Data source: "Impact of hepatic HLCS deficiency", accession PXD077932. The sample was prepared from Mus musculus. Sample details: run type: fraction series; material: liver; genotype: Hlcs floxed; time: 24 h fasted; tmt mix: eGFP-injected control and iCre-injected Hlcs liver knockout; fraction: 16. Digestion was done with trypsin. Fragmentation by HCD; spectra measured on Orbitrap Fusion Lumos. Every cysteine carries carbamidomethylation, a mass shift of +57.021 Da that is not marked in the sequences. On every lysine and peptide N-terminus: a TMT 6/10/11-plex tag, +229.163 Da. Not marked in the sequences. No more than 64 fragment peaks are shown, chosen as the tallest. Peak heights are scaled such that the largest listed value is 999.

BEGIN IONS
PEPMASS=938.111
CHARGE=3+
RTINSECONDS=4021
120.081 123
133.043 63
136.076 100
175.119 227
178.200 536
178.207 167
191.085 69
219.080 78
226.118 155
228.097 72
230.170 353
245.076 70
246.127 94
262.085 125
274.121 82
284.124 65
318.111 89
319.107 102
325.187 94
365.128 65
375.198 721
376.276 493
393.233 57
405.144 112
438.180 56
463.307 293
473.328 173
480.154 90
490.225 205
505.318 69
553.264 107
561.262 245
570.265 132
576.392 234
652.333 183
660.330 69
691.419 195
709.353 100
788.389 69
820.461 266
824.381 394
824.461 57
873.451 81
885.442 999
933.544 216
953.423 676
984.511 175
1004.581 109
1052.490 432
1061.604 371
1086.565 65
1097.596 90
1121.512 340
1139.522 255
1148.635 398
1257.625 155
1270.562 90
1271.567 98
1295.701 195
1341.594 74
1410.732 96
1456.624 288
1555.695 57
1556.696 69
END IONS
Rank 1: YCVGDEVSMADVCLVPQVAN(+0.98)AER (confidence 99%)
Mods: deamidation on N20 | Molecular formula: C115[13C]4H191N30[15N]O41S3 | Calculated monoisotopic mass: 2811.3080 Da | Share of listed intensity explained: 61% | Cleavages seen: 21 of 22 | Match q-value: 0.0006 | From protein: Maleylacetoacetate isomerase (Gstz1, Q9WVL0) | Precursor neutral mass: 2811.311 Da
Fragment annotation: 885.44 y8; 375.20 y3; 953.42 b6; 1052.49 b7; 824.38 b5; 230.17 tag ion; 1121.51 b8-H2O; 1456.62 b11; 1139.52 b8; 561.26 y5; 175.12 y1; 490.23 y4; 652.33 b3; 984.51 y9; 226.12 int PQ; 1257.63 y11; 405.14 int SMAD; 553.26 b2; 709.35 b4; 136.08 imm. Y; 1271.57 b9 13C; 246.13 int CL-CO; 325.19 int VPQ; 1097.60 y10; 1270.56 b9; 318.11 int MAD; 274.12 int CL; 219.08 int SM; 1341.59 b10; 245.08 int DE; 191.09 int SM-CO; 788.39 y7; 1556.70 b12 13C; 660.33 y6; 133.04 imm. C(cam); 1555.70 b12; 393.23 b1